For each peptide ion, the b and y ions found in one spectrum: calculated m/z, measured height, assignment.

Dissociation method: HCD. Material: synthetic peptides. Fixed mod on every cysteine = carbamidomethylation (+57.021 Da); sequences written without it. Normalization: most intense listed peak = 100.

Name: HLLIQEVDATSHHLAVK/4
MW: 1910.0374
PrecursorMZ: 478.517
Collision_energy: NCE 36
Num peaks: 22
147.1128 45 y1
246.1812 19 y2
251.1503 100 b2
303.1921 2 b5++
317.2183 17 y3
352.7137 10 y6++
364.2343 92 b3
396.2298 11 y7++
430.3024 14 y4
446.7536 19 y8++
477.3184 74 b4
482.2722 23 y9++
539.7856 35 y10++
567.3613 23 y5
589.3198 9 y11++
605.3770 26 b5
704.4202 15 y6
734.4196 30 b6
791.4523 18 y7
892.4999 15 y8
963.5370 6 y9
1078.5640 8 y10

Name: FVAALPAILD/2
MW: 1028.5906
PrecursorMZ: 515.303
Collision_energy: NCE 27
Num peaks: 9
134.0448 19 y1
247.1288 100 y2
318.1812 13 b3
389.2183 17 b4
502.3024 53 b5
528.3028 32 y5
599.3552 11 b6
670.3923 100 b7
783.4763 55 b8

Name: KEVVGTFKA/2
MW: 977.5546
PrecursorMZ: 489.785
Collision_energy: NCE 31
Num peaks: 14
218.1499 88 y2
258.1448 35 b2
357.2133 47 b3
365.2183 29 y3
381.2133 41 b7++
456.2816 29 b4
466.2660 12 y4
513.3031 12 b5
523.2875 65 y5
614.3508 41 b6
622.3559 65 y6
721.4243 100 y7
761.4192 76 b7
850.4669 82 y8

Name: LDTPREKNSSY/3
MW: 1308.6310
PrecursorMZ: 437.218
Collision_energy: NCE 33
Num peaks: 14
182.0812 61 y1
229.1183 26 b2
269.1132 33 y2
330.1660 2 b3
356.1452 4 y3
356.6848 6 b6++
442.2170 11 y7++
490.7434 49 y8++
541.2673 62 y9++
598.2831 6 y5
598.7808 100 y10++
712.3624 14 b6
883.4268 8 y7
980.4796 25 y8

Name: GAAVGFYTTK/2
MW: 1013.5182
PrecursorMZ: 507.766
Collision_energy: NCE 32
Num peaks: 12
129.0659 30 b2
147.1128 4 y1
200.1030 57 b3
248.1605 12 y2
299.1714 4 b4
349.2082 17 y3
408.2185 2 y7++
512.2715 13 y4
659.3399 11 y5
716.3614 100 y6
815.4298 28 y7
886.4669 15 y8

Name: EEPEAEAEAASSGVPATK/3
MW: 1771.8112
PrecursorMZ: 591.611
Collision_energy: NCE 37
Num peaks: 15
147.1128 56 y1
208.6288 12 y4++
248.1605 19 y2
259.0925 69 b2
356.1452 12 b3
416.2504 100 y4
556.2249 31 b5
572.3402 19 y6
659.3723 19 y7
685.2675 44 b6
746.4043 62 y8
756.3046 56 b7
817.4414 12 y9
885.3472 38 b8
956.3843 19 b9

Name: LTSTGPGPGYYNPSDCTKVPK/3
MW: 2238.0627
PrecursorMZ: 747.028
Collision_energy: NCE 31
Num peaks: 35
147.1128 8 y1
215.1390 36 b2
244.1656 100 y2
343.2340 15 y3
366.7073 3 y6++
424.2207 7 y7++
460.2402 4 b5
471.3289 3 y4
516.2631 28 y9++
572.3766 3 y5
573.2846 5 y10++
614.3144 2 b7
654.8163 2 y11++
732.4073 11 y6
736.3480 2 y12++
764.8586 2 y13++
768.3887 3 b9
813.3851 30 y14++
841.8958 13 y15++
847.4342 9 y7
890.4222 54 y16++
918.9329 35 y17++
931.4520 5 b10
934.4662 8 y8
969.4567 10 y18++
1012.9727 18 y19++
1031.5190 40 y9
1063.4966 4 y20++
1094.5153 2 b11
1145.5619 14 y10
1208.5582 2 b12
1308.6252 10 y11
1471.6886 2 y12
1625.7628 2 y14
1682.7843 2 y15

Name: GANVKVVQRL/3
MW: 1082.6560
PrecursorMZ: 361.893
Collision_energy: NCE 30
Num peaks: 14
129.0659 27 b2
243.1088 7 b3
258.1686 1 y4++
288.2030 8 y2
342.1772 5 b4
371.7503 34 y6++
416.2616 41 y3
421.2845 13 y7++
478.3060 21 y8++
513.8246 2 y9++
515.3300 73 y4
569.3406 5 b6
614.3984 100 y5
742.4934 59 y6

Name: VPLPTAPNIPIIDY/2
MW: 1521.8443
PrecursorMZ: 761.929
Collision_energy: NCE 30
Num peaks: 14
182.0812 30 y1
197.1284 7 b2
297.1081 49 y2
310.2125 3 b3
410.1922 17 y3
579.3501 24 b6
620.3290 34 y5
790.4457 32 b8
903.5298 100 b9
944.5088 2 y8
1000.5826 2 b10
1113.6666 44 b11
1226.7507 10 b12
1341.7777 5 b13

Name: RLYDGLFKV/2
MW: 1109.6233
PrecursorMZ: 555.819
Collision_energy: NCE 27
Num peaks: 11
118.0863 2 y1
246.1812 25 y2
393.2496 7 y3
433.2558 1 b3
497.2794 3 b8++
548.2827 21 b4
563.3552 10 y5
605.3042 6 b5
718.3882 49 b6
865.4567 100 b7
993.5516 4 b8

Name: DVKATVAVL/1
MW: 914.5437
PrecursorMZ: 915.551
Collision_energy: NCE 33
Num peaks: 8
215.1026 12 b2
343.1976 63 b3
414.2347 100 b4
515.2824 55 b5
614.3508 38 b6
685.3879 40 b7
701.4556 12 y7
784.4564 27 b8